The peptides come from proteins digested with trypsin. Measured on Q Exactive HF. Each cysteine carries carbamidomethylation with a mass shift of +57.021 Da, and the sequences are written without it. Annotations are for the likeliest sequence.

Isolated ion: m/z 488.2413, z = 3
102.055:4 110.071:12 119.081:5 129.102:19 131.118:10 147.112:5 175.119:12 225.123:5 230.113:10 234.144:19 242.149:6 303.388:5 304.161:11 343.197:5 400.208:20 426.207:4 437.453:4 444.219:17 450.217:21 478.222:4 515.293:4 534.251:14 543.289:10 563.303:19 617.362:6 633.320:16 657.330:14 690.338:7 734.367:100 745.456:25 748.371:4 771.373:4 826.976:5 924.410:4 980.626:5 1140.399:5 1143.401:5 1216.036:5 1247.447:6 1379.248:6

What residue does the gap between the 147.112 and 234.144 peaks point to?
Gap 87.032: serine (S), residue mass 87.032.

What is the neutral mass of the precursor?
1461.702 Da, the result of (m/z minus 1.00728) times 3.

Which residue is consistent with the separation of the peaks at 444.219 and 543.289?
The gap is 99.070, which matches valine (V), residue mass 99.068.

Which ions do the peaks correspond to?
102.055 immonium E, 129.102 y1-H2O, 147.112 y1, 234.144 y2, 426.207 b4-H2O, 444.219 b4, 450.217 y4, 515.293 a5, 543.289 b5, 563.303 y5, 657.330 b6, 771.373 b7

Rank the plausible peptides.
ARDTVNNELSESK
Confidence in the match: 99%
Lower-ranked matches: nothing close

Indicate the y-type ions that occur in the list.
y1, y2, y4 and y5.